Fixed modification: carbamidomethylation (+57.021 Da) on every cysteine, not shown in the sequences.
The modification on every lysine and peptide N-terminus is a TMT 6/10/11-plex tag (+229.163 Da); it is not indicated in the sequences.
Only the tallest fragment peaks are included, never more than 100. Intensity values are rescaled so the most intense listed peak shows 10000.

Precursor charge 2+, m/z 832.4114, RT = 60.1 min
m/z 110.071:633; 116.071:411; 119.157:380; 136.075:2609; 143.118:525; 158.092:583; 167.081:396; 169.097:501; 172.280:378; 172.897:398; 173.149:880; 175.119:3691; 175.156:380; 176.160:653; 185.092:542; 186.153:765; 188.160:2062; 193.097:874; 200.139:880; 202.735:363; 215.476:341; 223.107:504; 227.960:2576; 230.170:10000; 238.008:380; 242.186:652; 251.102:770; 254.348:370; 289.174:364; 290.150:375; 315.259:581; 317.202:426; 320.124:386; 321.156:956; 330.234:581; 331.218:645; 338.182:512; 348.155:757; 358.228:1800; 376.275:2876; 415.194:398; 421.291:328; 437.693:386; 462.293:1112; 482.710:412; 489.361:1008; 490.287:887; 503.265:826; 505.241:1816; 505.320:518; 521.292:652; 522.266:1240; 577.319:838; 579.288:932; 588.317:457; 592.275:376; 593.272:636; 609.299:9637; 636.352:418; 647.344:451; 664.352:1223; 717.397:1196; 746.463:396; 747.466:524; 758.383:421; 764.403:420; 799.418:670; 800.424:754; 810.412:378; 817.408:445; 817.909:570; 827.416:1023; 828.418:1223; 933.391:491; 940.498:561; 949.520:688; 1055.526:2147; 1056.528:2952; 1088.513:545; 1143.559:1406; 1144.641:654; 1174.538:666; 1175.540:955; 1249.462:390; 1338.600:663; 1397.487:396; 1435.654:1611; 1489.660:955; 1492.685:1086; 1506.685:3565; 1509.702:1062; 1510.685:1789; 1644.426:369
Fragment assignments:
ion	m/z
y1 +R	175.119
y2 +Y	338.182
y4 +PS	522.266
y5 +S	609.299
y10	1174.538
b2 +PY	490.287
b3 +S	577.319
b4 +S	664.352
b5 +Y	827.416
b6 +L	940.498
b7 +D	1055.526
y1-NH3	158.092
y2-NH3	321.156
y4-NH3	505.241
y5-NH3	592.275
a2	462.293
a4	636.352
a5	799.418
internal PSY	348.155
Imm-Y	136.075
intact tag	230.170
y10 M+1	1175.540
Interpretation: PYSSYLDSPSYR
Estimated confidence: 99%
Other contenders: none
Modifications: only the fixed ones; Chemical formula: C73[13C]4H111N16[15N]O24; Calculated mass: 1662.8092 Da; Share of listed intensity explained: 43%; Cleavages seen: 9 of 11; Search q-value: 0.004; From protein: Mf5 protein (Mf, Q9VFC7); Protein positions: 46-57; Species: Drosophila melanogaster; Residues the ladder does not order: P1-Y2, P9-S10

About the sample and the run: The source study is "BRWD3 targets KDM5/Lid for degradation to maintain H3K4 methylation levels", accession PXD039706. Taxon: Drosophila melanogaster. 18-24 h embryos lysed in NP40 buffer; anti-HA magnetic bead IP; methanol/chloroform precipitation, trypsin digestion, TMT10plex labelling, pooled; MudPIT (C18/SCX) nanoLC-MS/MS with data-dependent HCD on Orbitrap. Sample conditions: material: embryos; time: 18-24 h after egg laying; extract: anti-HA immunoprecipitation; mixed conditions: BRWD3-HA IP and Oregon-R control IP, 3 replicates each. Protease: trypsin. The mass spectrometer used was Orbitrap Fusion, with HCD as the fragmentation method.